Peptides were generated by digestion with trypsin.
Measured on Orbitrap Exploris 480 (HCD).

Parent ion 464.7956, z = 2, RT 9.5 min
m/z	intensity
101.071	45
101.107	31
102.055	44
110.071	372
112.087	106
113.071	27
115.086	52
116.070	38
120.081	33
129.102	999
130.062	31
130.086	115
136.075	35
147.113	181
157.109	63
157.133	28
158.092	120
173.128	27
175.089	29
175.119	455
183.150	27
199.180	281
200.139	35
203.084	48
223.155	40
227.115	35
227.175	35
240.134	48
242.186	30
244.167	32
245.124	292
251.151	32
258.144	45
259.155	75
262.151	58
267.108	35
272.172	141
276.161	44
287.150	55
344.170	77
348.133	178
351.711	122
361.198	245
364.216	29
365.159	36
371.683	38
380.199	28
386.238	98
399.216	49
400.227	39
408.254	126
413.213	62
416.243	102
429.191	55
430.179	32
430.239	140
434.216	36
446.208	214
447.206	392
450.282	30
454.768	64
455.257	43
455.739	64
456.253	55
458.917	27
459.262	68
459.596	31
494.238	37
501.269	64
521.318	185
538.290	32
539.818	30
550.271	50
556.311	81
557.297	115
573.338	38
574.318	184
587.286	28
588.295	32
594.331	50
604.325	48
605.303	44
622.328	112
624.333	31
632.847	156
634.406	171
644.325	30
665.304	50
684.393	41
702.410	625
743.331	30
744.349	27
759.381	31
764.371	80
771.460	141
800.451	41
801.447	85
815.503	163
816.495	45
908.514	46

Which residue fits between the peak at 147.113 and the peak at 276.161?
For a gap of 129.048, the match is glutamate (E), with residue mass 129.043.

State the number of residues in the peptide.
Residue count: 8.

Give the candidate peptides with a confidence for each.
LLKQGIEK, very strong, 98%

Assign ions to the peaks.
mz,ion
101.071,immonium Q
101.107,immonium K
102.055,immonium E
129.102,y(1)-18
130.086,y(1)-17
147.113,y(1)
199.180,a(2)
227.175,b(2)
258.144,y(2)-18
276.161,y(2)
351.711,y(6)^2
408.254,y(7)^2
556.311,y(5)-18
557.297,y(5)-17
574.318,y(5)
684.393,y(6)-18
702.410,y(6)
815.503,y(7)

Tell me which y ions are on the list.
y1, y2, y5, y6 and y7.

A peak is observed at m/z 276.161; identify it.
For m/z 276.161, the assignment is y(2): the last 2 residues (EK), charge 1+.

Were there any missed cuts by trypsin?
1 in total, after K3.

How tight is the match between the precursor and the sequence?
The deviation from the calculated m/z of 464.7949 is +1.4 ppm.